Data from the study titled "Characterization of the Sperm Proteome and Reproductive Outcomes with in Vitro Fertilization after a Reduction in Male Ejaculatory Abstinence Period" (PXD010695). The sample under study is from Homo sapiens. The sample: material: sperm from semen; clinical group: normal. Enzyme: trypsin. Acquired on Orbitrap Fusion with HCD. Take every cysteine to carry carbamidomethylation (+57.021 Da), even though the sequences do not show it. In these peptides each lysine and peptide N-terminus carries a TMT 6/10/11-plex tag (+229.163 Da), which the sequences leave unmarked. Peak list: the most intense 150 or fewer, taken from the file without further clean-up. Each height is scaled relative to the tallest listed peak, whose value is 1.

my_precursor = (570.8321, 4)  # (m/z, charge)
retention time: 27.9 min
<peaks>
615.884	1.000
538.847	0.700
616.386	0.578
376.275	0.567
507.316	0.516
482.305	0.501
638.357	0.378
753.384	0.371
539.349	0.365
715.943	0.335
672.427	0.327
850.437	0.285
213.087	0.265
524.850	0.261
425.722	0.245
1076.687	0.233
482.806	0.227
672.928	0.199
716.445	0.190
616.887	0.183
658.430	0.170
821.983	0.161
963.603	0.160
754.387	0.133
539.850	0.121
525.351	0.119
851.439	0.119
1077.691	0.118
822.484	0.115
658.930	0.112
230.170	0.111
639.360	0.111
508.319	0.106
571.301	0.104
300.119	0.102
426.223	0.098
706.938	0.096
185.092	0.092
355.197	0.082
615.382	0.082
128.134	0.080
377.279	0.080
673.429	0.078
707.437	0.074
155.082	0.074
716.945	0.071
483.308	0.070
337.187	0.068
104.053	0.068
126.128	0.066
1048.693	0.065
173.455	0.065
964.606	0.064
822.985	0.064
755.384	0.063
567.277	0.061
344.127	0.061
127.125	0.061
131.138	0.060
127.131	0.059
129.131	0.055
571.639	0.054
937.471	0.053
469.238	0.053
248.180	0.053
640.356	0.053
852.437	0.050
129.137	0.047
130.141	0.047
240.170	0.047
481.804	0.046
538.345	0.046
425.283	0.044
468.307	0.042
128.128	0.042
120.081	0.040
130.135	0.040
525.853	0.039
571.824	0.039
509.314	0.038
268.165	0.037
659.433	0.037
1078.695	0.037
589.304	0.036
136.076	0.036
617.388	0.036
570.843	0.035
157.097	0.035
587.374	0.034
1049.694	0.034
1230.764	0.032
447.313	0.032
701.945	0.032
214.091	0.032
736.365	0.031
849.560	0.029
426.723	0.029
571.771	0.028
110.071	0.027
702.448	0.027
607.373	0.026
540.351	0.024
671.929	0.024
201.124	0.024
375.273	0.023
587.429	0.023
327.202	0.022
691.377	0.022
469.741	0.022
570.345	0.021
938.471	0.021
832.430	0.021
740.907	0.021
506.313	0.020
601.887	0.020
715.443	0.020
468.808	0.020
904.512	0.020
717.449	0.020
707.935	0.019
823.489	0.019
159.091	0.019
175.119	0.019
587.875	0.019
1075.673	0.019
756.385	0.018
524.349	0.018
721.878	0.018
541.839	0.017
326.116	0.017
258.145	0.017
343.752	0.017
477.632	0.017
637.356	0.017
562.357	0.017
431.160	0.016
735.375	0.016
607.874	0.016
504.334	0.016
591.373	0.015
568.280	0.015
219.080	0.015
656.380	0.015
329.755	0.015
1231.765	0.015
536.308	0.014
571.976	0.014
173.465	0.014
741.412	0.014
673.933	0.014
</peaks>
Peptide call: KVYNIPGISPDMMK (near certain)
Modified residues: only the fixed ones
Precursor error: +0.1 ppm
Cleavages seen: 13 of 13
Source protein: Kelch-like protein 10 (KLHL10, Q6JEL2)
Protein positions: 78-91
Precursor neutral mass: 2279.299 Da
Interpreted peaks:
ion	m/z
imm(M)	104.053
reporter ion	126.128
reporter ion	127.125
reporter ion	127.131
reporter ion	128.128
reporter ion	128.134
reporter ion	129.131
reporter ion	129.137
reporter ion	130.135
reporter ion	130.141
reporter ion	131.138
imm(Y)	136.076
int. PG	155.082
int. SP-28	157.097
int. SP	185.092
int. IS	201.124
int. PD	213.087
int. PD 13C	214.091
whole tag	230.170
int. GIS	258.145
int. IPG	268.165
int. SPD	300.119
b2^2	343.752
int. PDM	344.127
int. PGIS	355.197
y1	376.275
y1 13C	377.279
b3^2	425.283
y5^2	425.722
y5^2 13C	426.223
y5^2 13C2	426.723
int. SPDM	431.160
y6^2	469.238
y6^2 13C	469.741
b4^2	482.305
b4^2 13C	482.806
b4^2 13C2	483.308
y2	507.316
y2 13C	508.319
b5^2	538.847
b5^2 13C	539.349
b5^2 13C2	539.850
b5^2 13C3	540.351
int. PGISPD	567.277
int. PGISPD 13C	568.280
b6^2	587.374
b1	587.429
b6^2 13C	587.875
b7-17^2	607.373
b7-17^2 13C	607.874
b7^2	615.884
b7^2 13C	616.386
b7^2 13C2	616.887
b7^2 13C3	617.388
y3	638.357
y3 13C	639.360
b8^2	672.427
b8^2 13C	672.928
b8^2 13C2	673.429
b8^2 13C3	673.933
b9-18^2	706.938
b9-18^2 13C	707.437
b9-18^2 13C2	707.935
b9^2	715.943
b9^2 13C	716.445
b9^2 13C2	716.945
b9^2 13C3	717.449
y4-18	735.375
y4	753.384
y4 13C	754.387
y4 13C2	755.384
y4 13C3	756.385
b11^2	821.983
b11^2 13C	822.484
b11^2 13C2	822.985
b11^2 13C3	823.489
y5-18	832.430
b3	849.560
y5	850.437
y5 13C	851.439
y5 13C2	852.437
y6	937.471
y6 13C	938.471
b4	963.603
b4 13C	964.606
a5	1048.693
a5 13C	1049.694
b5	1076.687
b5 13C	1077.691
b5 13C2	1078.695
b7	1230.764
b7 13C	1231.765